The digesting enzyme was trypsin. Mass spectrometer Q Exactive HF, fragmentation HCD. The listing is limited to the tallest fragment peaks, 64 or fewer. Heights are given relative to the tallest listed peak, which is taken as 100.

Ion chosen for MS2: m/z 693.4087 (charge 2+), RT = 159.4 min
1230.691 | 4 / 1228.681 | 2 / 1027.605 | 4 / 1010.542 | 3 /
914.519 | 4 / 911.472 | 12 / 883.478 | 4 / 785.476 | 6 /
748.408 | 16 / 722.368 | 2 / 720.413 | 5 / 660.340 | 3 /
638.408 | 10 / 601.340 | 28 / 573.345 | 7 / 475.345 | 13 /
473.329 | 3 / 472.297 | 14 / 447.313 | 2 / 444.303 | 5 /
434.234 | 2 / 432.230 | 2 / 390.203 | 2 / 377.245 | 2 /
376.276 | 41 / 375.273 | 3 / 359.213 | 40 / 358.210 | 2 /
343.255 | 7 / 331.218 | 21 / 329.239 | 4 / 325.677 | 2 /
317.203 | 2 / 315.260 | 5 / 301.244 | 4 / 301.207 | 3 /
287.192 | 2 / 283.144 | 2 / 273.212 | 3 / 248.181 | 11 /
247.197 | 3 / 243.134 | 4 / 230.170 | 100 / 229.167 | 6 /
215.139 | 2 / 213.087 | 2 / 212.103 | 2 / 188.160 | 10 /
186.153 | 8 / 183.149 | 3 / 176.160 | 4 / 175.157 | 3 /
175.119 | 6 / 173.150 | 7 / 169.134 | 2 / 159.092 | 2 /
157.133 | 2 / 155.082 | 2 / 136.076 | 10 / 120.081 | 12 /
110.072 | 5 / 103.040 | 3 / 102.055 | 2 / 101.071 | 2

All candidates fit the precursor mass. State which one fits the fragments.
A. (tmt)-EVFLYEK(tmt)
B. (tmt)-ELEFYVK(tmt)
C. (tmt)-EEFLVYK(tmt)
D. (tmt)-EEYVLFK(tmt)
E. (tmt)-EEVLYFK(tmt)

Choice B, (tmt)-ELEFYVK(tmt).

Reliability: very strong
Assignments: {"376.276": "y1", "475.345": "y2", "638.408": "y3", "785.476": "y4", "914.519": "y5", "1027.605": "y6", "359.213": "b1", "472.297": "b2", "601.340": "b3", "748.408": "b4", "911.472": "b5", "1010.542": "b6", "331.218": "a1", "444.303": "a2", "573.345": "a3", "720.413": "a4", "883.478": "a5", "215.139": "int. LE-CO", "243.134": "int. LE", "390.203": "int. LEF", "102.055": "imm. E", "120.081": "imm. F", "136.076": "imm. Y", "230.170": "intact tag"}